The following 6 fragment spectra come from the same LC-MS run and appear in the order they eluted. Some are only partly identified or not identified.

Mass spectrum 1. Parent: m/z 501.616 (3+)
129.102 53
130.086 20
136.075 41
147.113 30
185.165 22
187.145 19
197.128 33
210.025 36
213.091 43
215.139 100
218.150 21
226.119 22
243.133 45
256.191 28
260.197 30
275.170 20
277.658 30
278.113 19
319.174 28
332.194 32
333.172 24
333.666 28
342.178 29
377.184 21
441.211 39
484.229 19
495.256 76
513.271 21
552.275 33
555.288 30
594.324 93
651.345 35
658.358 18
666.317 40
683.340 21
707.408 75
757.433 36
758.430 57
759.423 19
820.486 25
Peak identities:
y1	147.113
y2	218.150
y3	332.194
y4	495.256
y5	594.324
y6	707.408
y7	820.486
b5	555.288
b6	683.340
b6^2	342.178
y1-H2O	129.102
y1-NH3	130.086
b4-NH3	441.211
b6-NH3	666.317
b6-H2O^2	333.172
b6-NH3^2	333.666
internal-PQ	226.119
internal-YN	278.113
internal-VYN	377.184
Imm-Y	136.075
Proposed sequence: [+57.0215]-QGKSPQLLVYNAK
Match confidence: uncertain, 45%
Other candidates: QGK[+57.0215]SPQLLVYNAK - outside chance, 30%
The site of the modification is ambiguous.

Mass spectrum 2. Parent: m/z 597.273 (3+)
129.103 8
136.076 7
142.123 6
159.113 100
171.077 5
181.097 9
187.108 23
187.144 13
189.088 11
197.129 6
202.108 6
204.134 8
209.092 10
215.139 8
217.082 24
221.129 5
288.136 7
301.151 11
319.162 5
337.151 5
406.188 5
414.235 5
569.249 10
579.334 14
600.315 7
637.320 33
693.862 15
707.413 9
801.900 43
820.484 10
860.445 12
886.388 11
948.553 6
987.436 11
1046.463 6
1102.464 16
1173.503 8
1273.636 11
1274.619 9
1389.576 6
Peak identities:
y3	406.188
y4	569.249
y7	886.388
y8	987.436
y9	1102.464
y10	1173.503
y12	1389.576
b2	215.139
b2-H2O	197.129
a2	187.144
Imm-Y	136.076
Proposed sequence: ITSVDTADTAT[-18.0106]YYC[+57.0215]AR
Match confidence: favoured, 75%
Other candidates: ITSVDTADT[-18.0106]ATYYC[+57.0215]AR - outside chance, 10%
The site of the modification is ambiguous.

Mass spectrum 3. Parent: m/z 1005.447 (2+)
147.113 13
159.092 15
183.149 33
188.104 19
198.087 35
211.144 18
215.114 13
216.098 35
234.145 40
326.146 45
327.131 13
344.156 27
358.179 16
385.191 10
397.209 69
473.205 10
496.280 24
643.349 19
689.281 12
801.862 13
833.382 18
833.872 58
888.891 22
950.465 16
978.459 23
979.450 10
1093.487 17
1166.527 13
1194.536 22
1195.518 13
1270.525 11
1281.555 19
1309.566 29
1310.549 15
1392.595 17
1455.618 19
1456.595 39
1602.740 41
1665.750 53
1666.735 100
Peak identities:
y1	147.113
y2	234.145
y3	397.209
y4	496.280
y5	643.349
y8	978.459
y9	1093.487
y10	1194.536
y11	1309.566
y12	1456.595
y14	1666.735
y14^2	833.872
b2	216.098
b3	344.156
y12-CH4SO	1392.595
y14-CH4SO	1602.740
y15-H2O^2	888.891
b2-H2O	198.087
b3-H2O	326.146
b3-NH3	327.131
a2	188.104
internal-PI-CO	183.149
internal-PI	211.144
internal-PIM[+15.9949]	358.179
internal-PIM[+15.9949]D	473.205
internal-PIM[+15.9949]DTD	689.281
Proposed sequence: NTQPIM[+15.9949]DTDGS[+27.9949]YFVYSK
Match confidence: probable, 85%
Formula: C88H128N20O32S; Calculated monoisotopic mass: 2008.8724 Da; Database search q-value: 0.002; Order not fixed by the main ion series: N1-T2, P4-I5, G10-Y12

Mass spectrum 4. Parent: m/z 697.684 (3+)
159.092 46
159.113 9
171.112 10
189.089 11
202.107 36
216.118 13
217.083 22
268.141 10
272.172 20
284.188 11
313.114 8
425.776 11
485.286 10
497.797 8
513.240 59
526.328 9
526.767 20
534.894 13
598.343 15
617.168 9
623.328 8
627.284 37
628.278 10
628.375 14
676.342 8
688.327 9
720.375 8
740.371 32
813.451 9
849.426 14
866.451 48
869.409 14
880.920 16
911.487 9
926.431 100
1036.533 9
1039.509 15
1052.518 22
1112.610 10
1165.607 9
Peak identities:
y5	513.240
y6	627.284
y7	740.371
y8	869.409
y9	926.431
y10	1039.509
b8	866.451
b9	1052.518
b9^2	526.767
b10	1165.607
b12^2	676.342
b2-NH3	268.141
b7-NH3	720.375
b8-NH3	849.426
internal-GL	171.112
Imm-W	159.092
Proposed sequence: QRPGQGLEWIGEINPSN[-17.0265]GR
Match confidence: outside chance, 35%

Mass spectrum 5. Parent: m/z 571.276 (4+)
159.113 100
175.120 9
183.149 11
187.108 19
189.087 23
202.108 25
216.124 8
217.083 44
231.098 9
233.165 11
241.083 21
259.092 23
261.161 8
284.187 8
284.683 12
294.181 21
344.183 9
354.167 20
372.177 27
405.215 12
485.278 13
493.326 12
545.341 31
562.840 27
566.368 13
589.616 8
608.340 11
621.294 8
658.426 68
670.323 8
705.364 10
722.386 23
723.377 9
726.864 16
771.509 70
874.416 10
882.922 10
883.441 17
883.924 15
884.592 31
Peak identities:
y2	294.181
y5	608.340
y6	722.386
y14^2	883.924
y14^3	589.616
y16^3	670.323
b2	187.108
y3-H2O	405.215
y6-NH3	705.364
a2	159.113
Proposed sequence: SVSELPIMHQDWLNGKEFK with an aluminium ion in place of three protons (+23.958 Da) (unlocalised)
Match confidence: uncertain, 40%

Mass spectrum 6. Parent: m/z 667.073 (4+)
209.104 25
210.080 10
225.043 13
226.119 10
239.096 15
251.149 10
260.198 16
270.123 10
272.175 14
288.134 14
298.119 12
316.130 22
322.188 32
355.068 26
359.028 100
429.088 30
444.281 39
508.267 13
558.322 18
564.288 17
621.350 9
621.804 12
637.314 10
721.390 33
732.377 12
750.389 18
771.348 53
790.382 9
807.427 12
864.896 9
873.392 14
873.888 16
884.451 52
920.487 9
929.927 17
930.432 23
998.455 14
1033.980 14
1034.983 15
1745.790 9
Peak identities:
y2	260.198
y13	1745.790
y13^2	873.392
y14^2	929.927
y15^2	998.455
y16^2	1033.980
b7	807.427
b8	920.487
y13-NH3^2	864.896
y13^2 M+1	873.888
y14^2 M+1	930.432
Proposed sequence: GLEWLAHIW[+31.9898]WDDDKYYNPALK
Match confidence: outside chance, 20%
Other candidates: GLEWLAHIWW[+31.9898]DDDKYYNPALK - outside chance, 20%
The site of the modification is ambiguous.

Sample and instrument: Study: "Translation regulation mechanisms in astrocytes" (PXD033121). Biological source: Mus musculus. Enzymatic digestion was performed using trypsin. Peptides were fragmented with HCD and the spectra were recorded on Q Exactive HF.